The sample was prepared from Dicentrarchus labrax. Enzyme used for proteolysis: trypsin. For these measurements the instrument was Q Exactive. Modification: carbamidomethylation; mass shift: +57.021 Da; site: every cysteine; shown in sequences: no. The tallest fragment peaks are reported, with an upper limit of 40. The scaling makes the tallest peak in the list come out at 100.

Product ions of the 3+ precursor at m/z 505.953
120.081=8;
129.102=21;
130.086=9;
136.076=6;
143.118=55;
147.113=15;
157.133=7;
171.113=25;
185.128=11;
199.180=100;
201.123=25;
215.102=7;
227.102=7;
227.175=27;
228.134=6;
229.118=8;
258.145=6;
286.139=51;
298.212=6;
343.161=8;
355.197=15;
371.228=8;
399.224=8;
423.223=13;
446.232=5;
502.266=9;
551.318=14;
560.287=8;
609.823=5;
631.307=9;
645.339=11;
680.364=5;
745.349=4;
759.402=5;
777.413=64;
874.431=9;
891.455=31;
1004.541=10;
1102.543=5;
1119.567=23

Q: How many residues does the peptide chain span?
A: A total of 13 residues.

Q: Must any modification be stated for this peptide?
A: No.

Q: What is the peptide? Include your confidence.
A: IIAVDINPEKFEK
Match probability: 0.99
Lower-ranked matches: none close

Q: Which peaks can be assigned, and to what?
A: imm(F) = 120.081; y1-H2O = 129.102; y1-NH3 = 130.086; int. AV-CO = 143.118; y1 = 147.113; int. IA-CO = 157.133; int. AV = 171.113; int. IA = 185.128; a2 = 199.180; int. DI-CO = 201.123; int. VD = 215.102; int. PE = 227.102; b2 = 227.175; int. IN = 228.134; int. DI = 229.118; y2-H2O = 258.145; int. AVD = 286.139; b3 = 298.212; int. DIN = 343.161; int. PEK = 355.197; int. IAVD = 399.224; y3 = 423.223; y7^2 = 446.232; int. PEKF = 502.266; y4 = 551.318; y9^2 = 560.287; y10^2 = 609.823; int. PEKFE = 631.307; y11^2 = 645.339; y5 = 680.364; y6-H2O = 759.402; y6 = 777.413; y7-NH3 = 874.431; y7 = 891.455; y8 = 1004.541; y9-NH3 = 1102.543; y9 = 1119.567